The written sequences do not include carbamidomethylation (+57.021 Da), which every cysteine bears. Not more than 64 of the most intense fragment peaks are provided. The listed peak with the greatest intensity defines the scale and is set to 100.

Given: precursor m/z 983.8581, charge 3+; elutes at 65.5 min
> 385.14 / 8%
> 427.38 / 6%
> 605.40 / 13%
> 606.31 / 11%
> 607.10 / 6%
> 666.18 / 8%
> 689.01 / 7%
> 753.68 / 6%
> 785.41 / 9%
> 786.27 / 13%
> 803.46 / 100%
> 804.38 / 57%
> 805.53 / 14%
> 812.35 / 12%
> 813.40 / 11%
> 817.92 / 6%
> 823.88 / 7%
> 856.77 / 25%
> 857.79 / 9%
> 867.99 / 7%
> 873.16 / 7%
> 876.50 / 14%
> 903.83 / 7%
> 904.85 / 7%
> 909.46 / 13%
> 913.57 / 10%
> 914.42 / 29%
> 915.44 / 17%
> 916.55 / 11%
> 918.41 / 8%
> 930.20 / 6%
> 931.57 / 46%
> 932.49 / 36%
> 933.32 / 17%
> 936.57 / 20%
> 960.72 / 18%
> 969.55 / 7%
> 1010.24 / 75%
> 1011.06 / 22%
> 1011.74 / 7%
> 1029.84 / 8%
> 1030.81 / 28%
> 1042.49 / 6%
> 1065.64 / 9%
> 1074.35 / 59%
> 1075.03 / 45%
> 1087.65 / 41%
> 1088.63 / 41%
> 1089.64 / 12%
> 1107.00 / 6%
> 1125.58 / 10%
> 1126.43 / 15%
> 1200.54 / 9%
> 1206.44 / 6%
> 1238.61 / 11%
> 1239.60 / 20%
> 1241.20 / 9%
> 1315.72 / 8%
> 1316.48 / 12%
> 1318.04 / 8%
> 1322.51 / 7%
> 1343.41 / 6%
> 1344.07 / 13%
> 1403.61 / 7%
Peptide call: IHISDVM(ox)PTDLPGLEDLGVQPTPLELK(+6)
Estimated confidence: fairly confident
Next best: -
Mods: oxidation on M7 and a heavy SILAC label on K27
Intensity explained: 47%
Backbone bonds with an ion: 11 of 26
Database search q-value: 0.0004
Protein: NADH dehydrogenase [ubiquinone] 1 alpha subcomplex subunit 9, mitochondrial (Ndufa9, Q9DC69)
Residues: 322-348
Organism: Mus musculus
Observed mass: 2948.552 Da
Marked peaks: 605.40: y5 | 753.68: b14^2+ | 785.41: y7-H2O | 803.46: y7 | 804.38: y7 M+1 | 812.35: b7 | 817.92: b15^2+ | 856.77: y16^2+ | 909.46: b8 | 931.57: y8 | 960.72: b18^2+ | 1010.24: b19^2+ | 1074.35: b20^2+ | 1087.65: y10 | 1125.58: b10 | 1238.61: b11 | 1241.20: y23-H2O^2+ | 1315.72: y12

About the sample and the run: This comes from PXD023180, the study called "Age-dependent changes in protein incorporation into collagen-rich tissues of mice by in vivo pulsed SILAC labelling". The biological material was derived from Mus musculus. Digestion was done with trypsin. The experiment used CID for fragmentation. Fragment m/z values are accurate only to about 0.5.